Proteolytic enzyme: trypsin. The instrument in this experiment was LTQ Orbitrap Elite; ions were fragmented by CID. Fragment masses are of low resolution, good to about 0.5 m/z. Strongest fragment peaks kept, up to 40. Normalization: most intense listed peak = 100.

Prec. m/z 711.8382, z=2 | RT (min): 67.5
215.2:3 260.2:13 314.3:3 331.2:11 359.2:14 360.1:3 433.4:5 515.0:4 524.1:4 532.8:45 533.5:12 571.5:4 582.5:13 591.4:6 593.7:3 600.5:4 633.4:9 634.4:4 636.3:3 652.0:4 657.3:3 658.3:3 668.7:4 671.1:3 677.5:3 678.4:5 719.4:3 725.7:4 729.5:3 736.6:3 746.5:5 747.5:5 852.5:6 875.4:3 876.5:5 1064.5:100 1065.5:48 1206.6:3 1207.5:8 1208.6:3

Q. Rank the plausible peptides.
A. GMAVPDSSSPYGVR, 0.99

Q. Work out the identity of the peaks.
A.
1064.5 y10
1065.5 y10 13C
532.8 y10 2+
359.2 b4
582.5 y11 2+
260.2 b3
331.2 y3 or a4
591.4 y5
852.5 y8
678.4 y6
658.3 b7
360.1 b4 13C
314.3 y3-NH3